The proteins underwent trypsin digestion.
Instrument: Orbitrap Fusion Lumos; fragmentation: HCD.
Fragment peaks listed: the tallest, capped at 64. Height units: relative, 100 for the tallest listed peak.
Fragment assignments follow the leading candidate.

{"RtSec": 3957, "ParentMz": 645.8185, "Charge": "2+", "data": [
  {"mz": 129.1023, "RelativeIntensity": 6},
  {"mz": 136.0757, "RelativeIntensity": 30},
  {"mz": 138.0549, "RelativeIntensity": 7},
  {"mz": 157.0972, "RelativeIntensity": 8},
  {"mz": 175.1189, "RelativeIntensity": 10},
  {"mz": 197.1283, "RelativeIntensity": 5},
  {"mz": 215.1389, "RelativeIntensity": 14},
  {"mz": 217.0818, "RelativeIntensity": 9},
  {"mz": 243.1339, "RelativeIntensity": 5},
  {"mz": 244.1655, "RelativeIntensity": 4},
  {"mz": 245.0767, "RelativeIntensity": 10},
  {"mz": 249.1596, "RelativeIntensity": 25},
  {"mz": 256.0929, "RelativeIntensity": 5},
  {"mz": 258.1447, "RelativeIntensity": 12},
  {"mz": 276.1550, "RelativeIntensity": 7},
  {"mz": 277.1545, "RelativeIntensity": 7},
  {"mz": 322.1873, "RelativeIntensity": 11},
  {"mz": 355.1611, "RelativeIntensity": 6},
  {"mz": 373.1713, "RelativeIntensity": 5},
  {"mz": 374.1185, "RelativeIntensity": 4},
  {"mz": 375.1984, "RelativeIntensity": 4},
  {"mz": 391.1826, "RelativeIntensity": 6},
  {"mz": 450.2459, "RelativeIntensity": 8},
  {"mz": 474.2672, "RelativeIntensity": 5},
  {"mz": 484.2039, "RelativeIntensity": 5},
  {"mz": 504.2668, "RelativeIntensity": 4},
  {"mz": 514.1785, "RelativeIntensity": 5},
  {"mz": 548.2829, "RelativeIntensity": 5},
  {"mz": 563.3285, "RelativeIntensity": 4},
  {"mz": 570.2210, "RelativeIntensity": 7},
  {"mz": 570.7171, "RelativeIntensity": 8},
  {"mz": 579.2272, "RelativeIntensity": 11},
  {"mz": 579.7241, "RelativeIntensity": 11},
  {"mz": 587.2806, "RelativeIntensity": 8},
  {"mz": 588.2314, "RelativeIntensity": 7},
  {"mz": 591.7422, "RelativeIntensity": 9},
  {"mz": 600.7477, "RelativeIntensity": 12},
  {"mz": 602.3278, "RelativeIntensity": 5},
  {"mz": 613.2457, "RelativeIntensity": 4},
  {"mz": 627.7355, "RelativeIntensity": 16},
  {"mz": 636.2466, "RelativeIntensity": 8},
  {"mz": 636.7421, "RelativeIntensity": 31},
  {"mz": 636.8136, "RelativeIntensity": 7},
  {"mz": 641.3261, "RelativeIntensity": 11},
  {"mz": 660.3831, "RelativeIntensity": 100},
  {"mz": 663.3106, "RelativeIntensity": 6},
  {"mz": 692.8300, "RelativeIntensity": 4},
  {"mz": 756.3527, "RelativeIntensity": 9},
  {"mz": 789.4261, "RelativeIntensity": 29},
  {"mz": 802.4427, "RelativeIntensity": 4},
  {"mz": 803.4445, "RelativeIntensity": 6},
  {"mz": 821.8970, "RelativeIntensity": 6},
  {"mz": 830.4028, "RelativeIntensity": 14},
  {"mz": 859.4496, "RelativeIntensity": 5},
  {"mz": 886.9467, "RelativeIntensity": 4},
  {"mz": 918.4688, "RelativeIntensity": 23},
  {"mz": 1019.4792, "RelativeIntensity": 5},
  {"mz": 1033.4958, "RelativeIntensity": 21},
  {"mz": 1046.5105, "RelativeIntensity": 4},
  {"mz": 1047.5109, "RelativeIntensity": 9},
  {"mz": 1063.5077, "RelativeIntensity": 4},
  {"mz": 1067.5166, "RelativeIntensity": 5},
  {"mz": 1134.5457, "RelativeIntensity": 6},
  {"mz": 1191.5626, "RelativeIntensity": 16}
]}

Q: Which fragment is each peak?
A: 660.3831 (y5+), 789.4261 (y6+), 918.4688 (y7+), 1033.4958 (y8+), 1191.5626 (y10+), 258.1447 (b3+), 322.1873 (y2+), 175.1189 (y1+), 245.0767 (int. DE), 217.0818 (int. TD), 587.2806 (y10-H2O++), 450.2459 (y3+), 157.0972 (b2+), 636.8136 (p-H2O++), 129.1023 (a2+), 1134.5457 (y9+), 355.1611 (b4-H2O+), 373.1713 (b4+), 484.2039 (b5-H2O+), 613.2457 (b6-H2O+), 374.1185 (int. DEE), 563.3285 (y4+)

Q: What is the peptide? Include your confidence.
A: VGTDEEPLQFR, secure, 99%

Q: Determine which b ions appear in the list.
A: b2, b3 and b4.

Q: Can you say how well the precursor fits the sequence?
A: The calculated value is m/z 645.8199, and the resulting error is -2.1 ppm.